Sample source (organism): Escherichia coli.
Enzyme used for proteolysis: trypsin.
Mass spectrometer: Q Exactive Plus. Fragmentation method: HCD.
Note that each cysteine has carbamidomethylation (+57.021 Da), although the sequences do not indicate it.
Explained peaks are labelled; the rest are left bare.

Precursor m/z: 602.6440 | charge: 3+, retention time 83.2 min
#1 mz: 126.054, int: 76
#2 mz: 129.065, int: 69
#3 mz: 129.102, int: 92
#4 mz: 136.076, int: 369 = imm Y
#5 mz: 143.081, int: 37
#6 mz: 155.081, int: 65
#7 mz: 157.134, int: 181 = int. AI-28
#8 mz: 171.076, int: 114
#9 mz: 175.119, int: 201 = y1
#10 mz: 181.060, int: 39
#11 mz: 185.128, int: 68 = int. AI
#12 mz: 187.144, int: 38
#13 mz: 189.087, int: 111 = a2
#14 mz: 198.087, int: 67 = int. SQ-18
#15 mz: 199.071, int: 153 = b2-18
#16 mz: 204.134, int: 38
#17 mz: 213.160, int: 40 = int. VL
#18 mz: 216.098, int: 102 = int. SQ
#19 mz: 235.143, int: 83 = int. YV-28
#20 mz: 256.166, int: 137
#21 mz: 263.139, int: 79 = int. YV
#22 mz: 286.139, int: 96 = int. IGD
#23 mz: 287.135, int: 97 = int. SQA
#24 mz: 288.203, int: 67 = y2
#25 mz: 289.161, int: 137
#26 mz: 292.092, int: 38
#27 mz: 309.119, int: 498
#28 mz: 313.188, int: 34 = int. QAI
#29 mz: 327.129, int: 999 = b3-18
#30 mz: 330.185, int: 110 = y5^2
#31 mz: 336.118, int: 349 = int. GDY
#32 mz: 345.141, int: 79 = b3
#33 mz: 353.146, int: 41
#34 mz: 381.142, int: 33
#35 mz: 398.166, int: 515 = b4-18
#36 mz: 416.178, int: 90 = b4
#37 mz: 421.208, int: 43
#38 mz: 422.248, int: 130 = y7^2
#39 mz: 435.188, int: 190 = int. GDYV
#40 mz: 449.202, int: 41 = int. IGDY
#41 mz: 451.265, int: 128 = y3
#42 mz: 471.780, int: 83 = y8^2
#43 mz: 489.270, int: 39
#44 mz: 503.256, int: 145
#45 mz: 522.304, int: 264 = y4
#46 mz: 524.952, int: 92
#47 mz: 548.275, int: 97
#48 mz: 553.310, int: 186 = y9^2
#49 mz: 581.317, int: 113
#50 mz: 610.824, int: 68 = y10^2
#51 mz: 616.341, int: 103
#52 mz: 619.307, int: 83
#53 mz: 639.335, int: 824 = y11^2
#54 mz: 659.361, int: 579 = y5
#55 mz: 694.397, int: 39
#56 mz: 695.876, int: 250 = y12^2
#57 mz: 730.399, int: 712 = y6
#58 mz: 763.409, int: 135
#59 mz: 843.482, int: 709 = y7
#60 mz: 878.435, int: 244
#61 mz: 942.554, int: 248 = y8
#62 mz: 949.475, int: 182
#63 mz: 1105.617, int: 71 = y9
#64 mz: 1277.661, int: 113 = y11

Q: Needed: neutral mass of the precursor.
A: Mass (neutral) 1804.910 Da, computed as (m/z − 1.00728) × 3.

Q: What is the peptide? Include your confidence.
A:
- ESQAIGDYVLAHAYLR - 0.99
Probable co-eluting peptide: AALADFIVDNR, charge 2, m/z 602.82; its peaks: 143.081 [b2]; 256.166 [b3]; 289.161 [y2]; 503.256 [y4]; 616.341 [y5]; 763.409 [y6]; 878.435 [y7]; 949.475 [y8]